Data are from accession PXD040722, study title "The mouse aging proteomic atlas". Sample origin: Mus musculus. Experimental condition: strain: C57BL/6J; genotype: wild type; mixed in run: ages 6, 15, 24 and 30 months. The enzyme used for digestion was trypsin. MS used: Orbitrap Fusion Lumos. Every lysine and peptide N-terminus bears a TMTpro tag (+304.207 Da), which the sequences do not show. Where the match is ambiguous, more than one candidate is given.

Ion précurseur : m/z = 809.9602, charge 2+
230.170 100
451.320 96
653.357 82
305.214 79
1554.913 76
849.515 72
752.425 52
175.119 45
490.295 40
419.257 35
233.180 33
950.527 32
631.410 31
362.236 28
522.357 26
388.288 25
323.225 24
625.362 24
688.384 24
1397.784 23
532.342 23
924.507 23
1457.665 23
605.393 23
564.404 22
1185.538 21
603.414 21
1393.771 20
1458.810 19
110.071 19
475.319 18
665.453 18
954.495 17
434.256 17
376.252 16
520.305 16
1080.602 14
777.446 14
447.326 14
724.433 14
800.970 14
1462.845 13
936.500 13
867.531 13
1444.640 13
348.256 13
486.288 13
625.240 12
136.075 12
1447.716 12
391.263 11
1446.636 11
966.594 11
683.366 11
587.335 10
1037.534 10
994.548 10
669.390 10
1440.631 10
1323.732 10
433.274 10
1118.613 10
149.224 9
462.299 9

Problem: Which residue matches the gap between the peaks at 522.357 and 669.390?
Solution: Gap 147.033: methionine (M) with oxidation, residue mass 147.035.

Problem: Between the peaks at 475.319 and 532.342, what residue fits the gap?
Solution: The difference is 57.023, which corresponds to glycine (G), residue mass 57.021.

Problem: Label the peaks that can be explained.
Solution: y1 = 451.32, intact tag = 305.21, b7 = 950.53, b4 = 631.41, b1 = 362.24, y2 = 522.36, b3 = 532.34, y6-CH4SO = 924.51, y3-CH4SO = 605.39, a4 = 603.41, b2 = 475.32, y8-CH4SO = 1080.60, y5-CH4SO = 777.45, a2 = 447.33, y3 = 669.39

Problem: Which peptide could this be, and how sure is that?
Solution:
- GIGVFGDM(+15.99)AK [0.99]

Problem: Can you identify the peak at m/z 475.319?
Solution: At m/z 475.319 the ion is b2, which denotes the first 2 residues (GI), charge 1+.

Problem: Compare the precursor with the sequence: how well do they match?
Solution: Calculated m/z 809.9596 implies an error of +0.8 ppm.

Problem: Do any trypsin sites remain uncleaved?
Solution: Missed sites: 0.

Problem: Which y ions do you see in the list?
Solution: y1, y2 and y3.